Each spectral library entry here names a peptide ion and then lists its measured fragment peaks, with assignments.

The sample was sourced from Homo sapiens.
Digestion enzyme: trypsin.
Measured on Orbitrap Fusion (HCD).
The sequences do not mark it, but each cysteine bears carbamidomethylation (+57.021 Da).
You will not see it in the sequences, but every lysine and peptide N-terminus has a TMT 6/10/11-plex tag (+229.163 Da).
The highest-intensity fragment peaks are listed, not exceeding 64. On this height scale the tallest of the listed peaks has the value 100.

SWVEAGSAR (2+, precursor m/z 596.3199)
158.0921 13 y1-NH3
159.0913 11 imm(W)
173.1495 7
175.1188 38 y1
175.1543 6
188.1598 11
226.2626 33
226.2925 10
229.1290 12 y2-NH3
230.1696 100 intact tag
230.1970 8
248.1817 9
287.1888 5
289.2069 9 a1
303.2237 9
309.1210 5
317.1997 20 b1
331.2157 6
358.2298 5
376.2750 21
418.2492 17
461.2346 20
475.2882 5 a2
489.2859 11
489.3605 27
503.2802 15 b2
574.3494 6 a3
586.8651 6
590.2886 10 y6
602.3487 16 b3
689.3586 13 y7
701.3898 10
702.3840 20
703.4189 7
731.3902 25 b4
802.4307 10 b5
815.4645 13
832.4989 5
833.4918 7
859.4659 12
875.4514 8
918.4831 7 a7
928.4736 6 b7-H2O
946.4810 9 b7
962.4823 10
963.4683 5
1015.5780 7
1016.5455 6
1017.5057 10 b8
1032.5939 13
1033.6058 33
1034.5306 43
1035.5758 35
1037.5165 29
P(correct): 99%

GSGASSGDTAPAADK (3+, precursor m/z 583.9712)
141.1021 39 int(AP-CO)
145.0601 6 int(SG)
169.0967 40 int(AP)
169.1141 4
173.0555 4 int(GD)
173.1493 3
199.0708 13 int(DT-H2O)
217.0821 7 int(DT)
226.2571 10
226.2892 6
230.1696 49 intact tag
238.0832 4
240.1343 9 int(APA)
248.1793 4
251.6451 4
256.0921 18
260.0872 6 int(SGD)
286.1555 3
287.1900 4 b1
311.0984 4
315.6740 6
320.6653 12
329.6708 8
343.1257 5
349.1776 4
355.1602 6 int(PAAD)
358.1805 11
365.7176 36 y5++
374.2220 5 b2
376.2749 62 y1
415.6958 8
431.2447 14 b3
466.2209 4
474.2824 8
475.2216 4
491.3022 33 y2
502.2809 45 b4
551.3352 22
561.3204 9 a5
562.3386 68 y3
571.3019 15 b5-H2O
589.3130 40 b5
633.3748 60 y4
648.3499 9 a6
658.3296 8 b6-H2O
676.3435 24 b6
705.3749 3 a7
715.3471 4
729.4260 5
730.4280 100 y5
733.3651 19 b7
801.4562 4
848.3939 68 b8
905.4230 9
921.4482 7 a9
931.4354 19 b9-H2O
946.5383 4
948.4525 3
949.4418 24 b9
992.4843 10 a10
1008.5556 5
1009.5409 4
1010.5636 4
1020.4772 15 b10
P(correct): 99%

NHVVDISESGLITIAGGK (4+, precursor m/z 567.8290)
120.0805 13
187.1433 21 int(IT-CO)
197.1283 6 int(IT-H2O)
215.1380 13 int(IT)
217.0811 4 int(SE)
225.1599 6
226.2548 10
226.2864 8
230.1695 36 intact tag
241.1396 7 b2++
276.6742 3
286.1032 5
290.6733 13 b3++
340.2061 9 b4++
343.1217 4
344.2108 4 b1
376.2735 28 y1
377.2355 9
397.2182 4
397.7205 63 b5++
433.2936 25 y2
440.2658 13
454.2608 27 b6++
464.2687 10
481.2710 24 b2
488.7737 22 b7-H2O++
490.3168 100 y3
497.7776 18 b7++
507.3131 3
548.3034 5
553.2929 24 b8-H2O++
560.3536 4
561.3538 77 y4
562.2970 21 b8++
562.3734 7
564.3379 9
580.3384 18 b3
587.8051 4
596.3071 4
596.8080 20 b9-H2O++
603.3365 4
605.8070 5 b9++
606.3155 6
616.3135 4
618.3054 11
625.3200 61 b10-H2O++
634.3259 24 b10++
651.3788 4
674.4396 11 y5
677.3682 4
679.4084 15 b4
690.8686 7 b11++
708.3895 6
756.5082 7
757.5241 11
775.4843 7 y6
794.4337 24 b5
880.4077 18
881.4226 5
907.5150 16 b6
994.5405 4 b7
1249.6180 4 b10-H2O
1267.6422 8 b10
1268.6302 4
P(correct): 99%